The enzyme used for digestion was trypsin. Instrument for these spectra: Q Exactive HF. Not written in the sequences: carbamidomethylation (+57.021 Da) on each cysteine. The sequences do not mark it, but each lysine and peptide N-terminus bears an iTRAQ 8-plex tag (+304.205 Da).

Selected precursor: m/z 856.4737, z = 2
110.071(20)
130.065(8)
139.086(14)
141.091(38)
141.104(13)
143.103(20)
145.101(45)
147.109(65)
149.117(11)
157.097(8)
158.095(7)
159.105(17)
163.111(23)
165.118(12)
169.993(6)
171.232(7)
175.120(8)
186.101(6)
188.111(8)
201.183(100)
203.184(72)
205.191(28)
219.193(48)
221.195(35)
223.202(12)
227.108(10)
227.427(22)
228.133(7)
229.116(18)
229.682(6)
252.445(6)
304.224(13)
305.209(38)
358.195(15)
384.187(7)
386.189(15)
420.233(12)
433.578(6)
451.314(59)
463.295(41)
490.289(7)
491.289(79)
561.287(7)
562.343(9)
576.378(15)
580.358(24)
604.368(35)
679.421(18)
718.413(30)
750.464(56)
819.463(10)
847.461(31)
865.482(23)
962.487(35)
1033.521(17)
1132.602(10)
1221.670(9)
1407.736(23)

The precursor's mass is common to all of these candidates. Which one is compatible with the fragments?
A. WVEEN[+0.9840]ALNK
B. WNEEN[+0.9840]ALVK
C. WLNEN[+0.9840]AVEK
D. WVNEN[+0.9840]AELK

Option C: WLNEN[+0.9840]AVEK. Totals of matched b and y ions: 3 for A, 3 for B, 13 for C and 3 for D.

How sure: 0.99
Peak labels: 305.209 (tag ion); 451.314 (y1); 463.295 (a1); 491.289 (b1); 562.343 (y2-18); 576.378 (a2); 580.358 (y2); 604.368 (b2); 679.421 (y3); 718.413 (b3); 750.464 (y4); 819.463 (a4); 847.461 (b4); 865.482 (y5); 962.487 (b5); 1033.521 (b6); 1132.602 (b7); 1221.670 (y8)